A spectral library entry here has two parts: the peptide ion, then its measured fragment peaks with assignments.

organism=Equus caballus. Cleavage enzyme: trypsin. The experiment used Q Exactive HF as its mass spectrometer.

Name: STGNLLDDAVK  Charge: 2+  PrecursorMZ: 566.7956
<pre>
130.087 <10> = y1-17
136.076 <28>
142.123 <2>
143.082 <16>
143.118 <3>
144.077 <3>
147.113 <19> = y1
155.046 <2>
157.061 <3>
157.134 <3>
158.093 <18>
159.092 <3>
161.092 <20> = a2
171.077 <10> = b2-18
172.072 <8>
175.119 <38>
183.077 <2>
183.114 <2>
187.144 <100>
189.087 <14> = b2
197.129 <2>
199.181 <2>
202.084 <2>
211.108 <2>
215.139 <40>
228.099 <7> = b3-18
240.135 <3>
241.131 <3>
245.124 <4>
246.182 <4> = y2
249.160 <9>
259.140 <17>
263.085 <4>
273.120 <3> = TGN internal
279.098 <3>
285.156 <3> = GNL internal
302.099 <8> = DDA internal
303.748 <5>
303.768 <7>
315.130 <3>
317.219 <8> = y3
342.142 <2> = b4-18
344.146 <3> = LDD internal
360.154 <2> = b4
372.007 <2>
380.145 <2>
392.128 <7>
401.168 <3> = DDAV internal
408.189 <3>
415.184 <9> = LDDA internal
432.246 <8> = y4
468.246 <3>
486.258 <2>
522.213 <2>
526.263 <32>
547.272 <17> = y5
641.287 <18>
660.357 <20> = y6
702.379 <2>
773.440 <11> = y7
804.354 <36>
917.439 <32>
944.504 <13> = y9
1149.057 <2>
</pre>
Estimated confidence: 99%

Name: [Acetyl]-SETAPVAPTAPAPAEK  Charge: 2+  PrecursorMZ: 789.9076
<pre>
130.050 <5> = b1
147.065 <3>
150.134 <4>
169.134 <31> = PV-28 internal
171.077 <5>
173.830 <3>
178.054 <22>
181.846 <4>
195.077 <14>
197.129 <25> = PV internal
213.088 <21>
225.541 <4>
229.649 <3>
237.834 <4>
241.082 <16> = b2-18
257.125 <4>
259.093 <4> = b2
268.166 <23> = APV internal
270.144 <5> = TAP internal
270.158 <5>
276.156 <4> = y2
303.746 <11>
303.767 <19>
314.136 <3>
324.121 <8>
342.130 <100> = b3-18
360.141 <14> = b3
397.723 <3>
413.169 <28> = b4-18
420.225 <6>
438.237 <4> = PTAPA internal
440.332 <4>
444.247 <39> = y4
466.228 <5> = PAPAE internal
612.336 <36> = y6
683.373 <5> = y7
689.808 <4>
705.399 <5>
806.503 <4>
839.800 <3>
881.474 <43> = y9
925.492 <4>
952.510 <20> = y10
1147.003 <4>
1148.637 <23> = y12
1209.625 <5>
1236.108 <4>
1596.579 <4>
1612.234 <4>
</pre>
Estimated confidence: 99%

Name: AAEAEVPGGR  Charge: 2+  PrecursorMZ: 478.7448
<pre>
136.076 <10>
143.082 <12> = b2
145.061 <4>
158.093 <3> = y1-17
171.077 <12>
173.056 <12>
175.119 <9> = y1
196.922 <4>
227.103 <2>
228.098 <8>
232.141 <2> = y2
244.130 <7> = a3
249.160 <3>
272.126 <4> = b3
291.167 <2>
303.748 <1>
303.767 <1>
313.187 <2>
343.186 <15> = y7^2
345.225 <1>
398.167 <4>
441.247 <3>
458.273 <9>
483.257 <6>
498.268 <2>
511.253 <3>
515.295 <19>
572.316 <35>
667.353 <1> = y7-18
668.338 <6>
685.364 <100> = y7
</pre>
Estimated confidence: 95%

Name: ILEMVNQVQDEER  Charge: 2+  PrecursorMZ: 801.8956
<pre>
130.087 <10>
133.043 <12>
136.076 <10>
138.993 <8>
139.115 <6>
143.081 <9>
147.113 <15>
155.082 <34>
171.077 <33>
171.113 <11>
174.088 <9>
175.120 <53> = y1
178.053 <17>
199.181 <98> = a2
203.122 <14>
210.026 <8>
226.083 <8>
226.120 <10>
227.176 <82> = b2
233.095 <10> = EM-28 internal
243.109 <9> = NQ internal
243.135 <34> = LE internal
254.150 <11>
261.091 <30> = EM internal
288.008 <7>
290.080 <8>
303.762 <49>
304.162 <30> = y2
307.143 <15>
329.195 <8>
345.214 <13>
349.939 <7>
356.218 <65> = b3
374.176 <14> = LEM internal
388.745 <8>
401.220 <8>
410.102 <8>
433.206 <26> = y3
471.674 <8>
473.243 <9> = LEMV internal
548.233 <13> = y4
560.288 <15>
580.489 <8>
647.251 <8>
658.278 <11> = y5-18
676.289 <39> = y5
775.354 <41> = y6
809.456 <9>
886.398 <10> = y7-17
904.424 <9>
907.208 <8>
974.923 <7>
989.565 <9>
1000.433 <30> = y8-17
1017.461 <100> = y8
1116.524 <47> = y9
1247.566 <42> = y10
1376.607 <17> = y11
</pre>
Estimated confidence: 99%

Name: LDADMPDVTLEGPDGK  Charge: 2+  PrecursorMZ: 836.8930
<pre>
130.087 <10> = y1-17
135.511 <9>
136.076 <7>
178.053 <32>
183.113 <12>
183.149 <11>
187.072 <15> = DA internal
200.888 <8>
201.124 <44> = a2
204.134 <40> = y2
213.087 <39> = PD internal
215.139 <8> = TL internal
229.119 <100> = b2
267.134 <32>
284.124 <9> = EGP internal
288.100 <7>
288.119 <9>
297.700 <7>
300.157 <8> = b3
302.099 <59> = DAD internal
303.762 <45>
312.155 <12> = PDV internal
340.779 <8>
344.125 <9> = DMP internal
393.730 <9>
395.193 <12>
415.182 <69> = b4
453.199 <16>
455.224 <17> = y5-18
470.226 <10>
473.237 <82> = y5
485.254 <8>
508.275 <10>
565.977 <8>
584.269 <29> = y6-18
602.278 <19> = y6
656.320 <8>
715.359 <14> = y7
805.467 <11>
816.410 <16> = y8
915.474 <8> = y9
916.481 <11>
1031.506 <11>
1049.003 <10>
1073.387 <10>
1127.563 <88> = y11
1290.109 <10>
1319.619 <8>
</pre>
Estimated confidence: 99%

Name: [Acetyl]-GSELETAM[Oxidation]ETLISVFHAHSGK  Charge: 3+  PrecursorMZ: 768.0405
<pre>
135.052 <4>
136.076 <6>
138.055 <8>
145.238 <4>
150.258 <4>
168.508 <4>
169.061 <11> = b2-18
169.098 <7>
171.077 <7>
187.072 <11> = b2
197.129 <6> = TL-18 internal
199.072 <65> = SE-18 internal
201.558 <5>
213.086 <5>
215.139 <9> = TL internal
217.082 <27> = SE internal
219.080 <7> = AM[Oxidation] internal
222.727 <5>
243.135 <11> = EL internal
277.086 <10> = M[Oxidation]E internal
284.124 <5>
291.166 <26> = y3
298.104 <100> = b3-18
303.757 <46>
316.115 <68> = b3
360.123 <11>
410.217 <6> = y4-18
428.224 <17> = y4
429.197 <9> = b4
492.321 <6>
499.262 <20> = y5
575.433 <5>
578.112 <7>
628.475 <5>
636.321 <10> = y6
704.669 <5>
783.388 <19> = y7
802.949 <6>
882.454 <5> = y8
969.494 <48> = y9
1082.572 <30> = y10
1297.708 <7>
</pre>
Estimated confidence: 99%